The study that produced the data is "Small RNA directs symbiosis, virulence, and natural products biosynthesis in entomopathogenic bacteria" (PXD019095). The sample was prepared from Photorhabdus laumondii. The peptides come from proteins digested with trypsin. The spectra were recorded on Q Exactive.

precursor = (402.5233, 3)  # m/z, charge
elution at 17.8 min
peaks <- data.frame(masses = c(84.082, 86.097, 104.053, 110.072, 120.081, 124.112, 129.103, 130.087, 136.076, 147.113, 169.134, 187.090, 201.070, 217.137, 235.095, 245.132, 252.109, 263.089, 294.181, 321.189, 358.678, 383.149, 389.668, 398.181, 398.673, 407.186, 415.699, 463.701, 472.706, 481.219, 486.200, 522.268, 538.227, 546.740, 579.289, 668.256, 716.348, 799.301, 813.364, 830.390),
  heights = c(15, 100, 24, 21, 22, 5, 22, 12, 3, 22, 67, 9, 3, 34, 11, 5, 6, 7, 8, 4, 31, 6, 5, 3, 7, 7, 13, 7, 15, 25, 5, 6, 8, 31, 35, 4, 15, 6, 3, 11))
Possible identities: {"LMMNHGGGNFK": "99%"}
Mods: none; Chemical formula: C51H80N16O14S2; Theoretical neutral mass: 1204.5481 Da; Matched intensity: 80%; Bond coverage: 8 of 10; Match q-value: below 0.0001; Source protein: Histidine--tRNA ligase (hisS, Q7N705); Organism: Photorhabdus laumondii
Annotated peaks:
* 84.082 = immonium K-NH3
* 86.097 = immonium L/I
* 104.053 = immonium M
* 110.072 = immonium H
* 120.081 = immonium F
* 129.103 = y1-H2O
* 130.087 = y1-NH3
* 147.113 = y1
* 217.137 = a2
* 235.095 = internal MM-CO
* 245.132 = b2
* 252.109 = internal NH
* 263.089 = internal MM
* 294.181 = y2
* 358.678 = y7++
* 383.149 = internal MNH
* 407.186 = y8-NH3++
* 415.699 = y8++
* 472.706 = y9-NH3++
* 481.219 = y9++
* 522.268 = y5
* 538.227 = y10-NH3++
* 546.740 = y10++
* 579.289 = y6
* 716.348 = y7
* 813.364 = y8-NH3
* 830.390 = y8